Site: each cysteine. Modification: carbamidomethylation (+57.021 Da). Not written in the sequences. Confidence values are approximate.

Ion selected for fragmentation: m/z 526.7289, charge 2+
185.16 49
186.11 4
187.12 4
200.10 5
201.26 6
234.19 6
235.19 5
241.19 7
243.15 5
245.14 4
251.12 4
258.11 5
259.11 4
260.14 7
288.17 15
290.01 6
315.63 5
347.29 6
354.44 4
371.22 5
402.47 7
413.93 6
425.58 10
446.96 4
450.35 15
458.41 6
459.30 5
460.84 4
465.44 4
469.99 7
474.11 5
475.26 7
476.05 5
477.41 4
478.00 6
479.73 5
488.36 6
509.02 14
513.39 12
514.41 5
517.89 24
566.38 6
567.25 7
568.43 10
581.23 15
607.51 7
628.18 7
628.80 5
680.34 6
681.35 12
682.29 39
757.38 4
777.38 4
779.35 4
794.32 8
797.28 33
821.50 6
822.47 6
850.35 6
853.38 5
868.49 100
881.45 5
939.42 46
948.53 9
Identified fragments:
b2: 185.16
b4: 371.22
y3: 450.35
prec-H2O++: 517.89
y4: 581.23
y5: 682.29
y6-H2O: 779.35
y6: 797.28
y7: 868.49
y8: 939.42
Best match: LAADTMCDR
Conf.: 0.99
Formula: C40H69N13O16S2; Error: +0.6 ppm; Matched intensity: 49%; Bonds covered: 6 of 8; Source protein: Breast cancer type 1 susceptibility protein homolog (Brca1, P48754); Position in protein: 923-931; Observed mass: 1051.443 Da; Residues whose order the peaks leave open: C7-R9

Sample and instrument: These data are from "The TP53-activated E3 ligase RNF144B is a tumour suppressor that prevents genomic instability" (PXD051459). The sample originates from Mus musculus. Conditions of this sample: material: oncogene-expressing (E1A, HRas G12V) mouse embryonic fibroblasts; genotype: Rnf144b knockdown (shRNA); medium: DMEM with 10% FBS. The digestion used trypsin. The spectra come from Orbitrap Eclipse, and fragmentation was by HCD. The fragment scans are low resolution (about ±0.5 m/z).